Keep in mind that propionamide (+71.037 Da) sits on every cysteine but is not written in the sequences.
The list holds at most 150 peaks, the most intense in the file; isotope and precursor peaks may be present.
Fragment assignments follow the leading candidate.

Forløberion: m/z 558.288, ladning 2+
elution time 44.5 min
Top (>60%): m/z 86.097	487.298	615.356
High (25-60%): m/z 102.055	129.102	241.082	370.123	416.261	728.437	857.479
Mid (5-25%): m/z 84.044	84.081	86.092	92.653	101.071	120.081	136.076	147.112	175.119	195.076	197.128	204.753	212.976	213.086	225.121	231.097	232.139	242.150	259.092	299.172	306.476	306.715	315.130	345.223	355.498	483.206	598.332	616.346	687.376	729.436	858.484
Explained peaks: 84.044 E-H2O immonium | 86.097 L/I immonium | 101.071 Q immonium | 102.055 a1 | 175.119 y1 | 231.097 a2 | 232.139 y2 | 241.082 b2-H2O | 242.150 internal LQ | 259.092 b2 | 345.223 y3 | 370.123 b3-H2O | 416.261 y4 | 483.206 b4-H2O | 487.298 y5 | 598.332 y6-NH3 | 615.356 y6 | 728.437 y7 | 729.436 y7 isotope | 857.479 y8 | 858.484 y8 isotope
Proposed peptide: EEELQAALGR, probability 99%
Explained intensity: 74% | Cleavages seen: 8 of 9 | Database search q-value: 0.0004 | Organism: Bos taurus | Observed mass: 1114.561 Da | Stretches of unproven order: none

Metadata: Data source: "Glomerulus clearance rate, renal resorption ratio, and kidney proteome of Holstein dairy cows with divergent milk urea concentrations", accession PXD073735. The sample was prepared from Bos taurus. Experimental condition: strain: German Holstein; material: kidney cortex and medulla; medium: total mixed ration, 15% crude protein. enzyme=trypsin. Measurements were performed with Q Exactive HF as the instrument.